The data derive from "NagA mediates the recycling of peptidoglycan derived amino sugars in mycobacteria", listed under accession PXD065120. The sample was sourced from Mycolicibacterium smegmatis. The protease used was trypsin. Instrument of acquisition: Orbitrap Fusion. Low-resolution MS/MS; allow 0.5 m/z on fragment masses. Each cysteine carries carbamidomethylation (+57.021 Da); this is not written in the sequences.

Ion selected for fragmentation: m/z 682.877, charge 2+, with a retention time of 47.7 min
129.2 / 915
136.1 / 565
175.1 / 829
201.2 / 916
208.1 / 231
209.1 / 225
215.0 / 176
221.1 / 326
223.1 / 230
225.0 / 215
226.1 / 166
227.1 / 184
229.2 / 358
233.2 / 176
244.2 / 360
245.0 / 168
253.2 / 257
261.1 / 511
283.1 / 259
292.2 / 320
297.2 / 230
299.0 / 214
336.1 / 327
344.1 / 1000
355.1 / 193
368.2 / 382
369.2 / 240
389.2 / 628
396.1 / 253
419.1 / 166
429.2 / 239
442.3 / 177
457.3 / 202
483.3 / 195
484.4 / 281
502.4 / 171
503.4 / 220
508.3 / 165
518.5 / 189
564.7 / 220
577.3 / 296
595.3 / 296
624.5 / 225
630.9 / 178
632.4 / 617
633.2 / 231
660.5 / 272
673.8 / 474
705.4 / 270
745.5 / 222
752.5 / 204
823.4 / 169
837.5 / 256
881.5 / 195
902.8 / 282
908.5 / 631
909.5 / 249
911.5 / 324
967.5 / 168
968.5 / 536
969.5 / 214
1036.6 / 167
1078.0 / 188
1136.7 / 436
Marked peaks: b3 = 344.1, a2 = 201.2, y1-H2O = 129.2, y7 = 908.5, y5 = 632.4, imm. Y = 136.1, precursor-H2O^2+ = 673.8, y9 = 1136.7, y2 = 244.2, b2 = 229.2, a6 = 705.4, y7 iso1 = 909.5, a4 = 429.2, y5 iso1 = 633.2, y6 = 745.5, b4 = 457.3
Ranked matches:
- VEDIYLPYKPK [0.99]
Formula: C66H101N13O18
Calculated monoisotopic mass: 1363.7388 Da
Bond coverage: 6 of 10
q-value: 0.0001
Neutral mass: 1363.739 Da
Residues whose order the peaks leave open: V1-E2, P7-K9, P10-K11